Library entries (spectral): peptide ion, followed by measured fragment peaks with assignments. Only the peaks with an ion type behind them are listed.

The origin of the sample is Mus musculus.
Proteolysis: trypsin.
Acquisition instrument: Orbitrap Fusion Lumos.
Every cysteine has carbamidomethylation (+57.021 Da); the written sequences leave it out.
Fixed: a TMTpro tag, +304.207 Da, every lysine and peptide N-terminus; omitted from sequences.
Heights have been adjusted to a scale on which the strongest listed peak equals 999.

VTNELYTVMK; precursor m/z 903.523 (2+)
136.077 272 immonium Y
305.218 628 tag ion
345.144 146 internal TNE
376.289 360 a1
404.286 699 b1
451.321 563 y1
505.332 343 b2
582.366 620 y2
681.435 315 y3
748.425 999 b4
861.505 606 b5
945.548 298 y5
1024.577 424 b6
1107.603 180 b7-H2O
1125.622 202 b7
Est. probability: 0.99

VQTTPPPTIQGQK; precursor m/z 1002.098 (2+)
305.215 427 tag ion
404.286 588 b1
451.321 248 y1
532.343 427 b2
633.396 592 b3
636.393 473 y3
716.425 420 b4-H2O
734.440 753 b4
1075.656 288 y7
1172.708 523 y8
1269.757 999 y9
Est. probability: 0.99